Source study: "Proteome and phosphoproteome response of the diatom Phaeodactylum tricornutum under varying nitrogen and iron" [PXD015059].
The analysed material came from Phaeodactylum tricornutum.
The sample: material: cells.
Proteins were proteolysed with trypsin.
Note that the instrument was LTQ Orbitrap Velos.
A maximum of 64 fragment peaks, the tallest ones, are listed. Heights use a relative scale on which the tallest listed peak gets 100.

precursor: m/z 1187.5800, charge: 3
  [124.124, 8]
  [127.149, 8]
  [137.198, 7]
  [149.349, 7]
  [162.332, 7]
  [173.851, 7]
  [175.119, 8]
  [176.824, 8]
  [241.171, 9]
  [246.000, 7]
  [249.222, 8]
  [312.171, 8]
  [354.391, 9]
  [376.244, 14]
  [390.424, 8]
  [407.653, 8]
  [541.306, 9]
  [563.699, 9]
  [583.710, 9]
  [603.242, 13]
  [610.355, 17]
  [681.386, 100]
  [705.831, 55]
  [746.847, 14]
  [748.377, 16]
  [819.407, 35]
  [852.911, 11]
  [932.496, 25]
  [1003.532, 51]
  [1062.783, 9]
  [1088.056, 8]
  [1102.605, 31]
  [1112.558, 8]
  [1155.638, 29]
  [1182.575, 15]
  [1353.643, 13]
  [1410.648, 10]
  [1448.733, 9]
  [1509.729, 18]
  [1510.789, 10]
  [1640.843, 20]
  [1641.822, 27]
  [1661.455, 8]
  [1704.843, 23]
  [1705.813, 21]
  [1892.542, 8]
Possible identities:
* [iTRAQ8plex]-ASFAPM[Oxidation]EQGNGVFLSPDGSM[Oxidation]VVAIASNC[Carbamidomethyl]LVR, probability 90%
Chemical formula: C146[13C]7H246N41[15N]O49S3
Calculated mass: 3559.7416 Da
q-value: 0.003
Species: Phaeodactylum tricornutum
Order not shown by the fragments: S2-F3, P5-Q8, G9-N10, F13-S15, P16-V21, S26-V30
Annotated peaks: 175.119 y1 | 748.377 y6 | 819.407 y7 | 932.496 y8 | 1003.532 y9 | 1102.605 y10 | 1704.843 y16 | 852.911 y16++ | 376.244 b1 | 610.355 b3 | 681.386 b4 | 1182.575 b8 | 1353.643 b10 | 1410.648 b11 | 1509.729 b12 | 1640.843 y16-CH4SO | 603.242 int PDGSM[Oxidation]V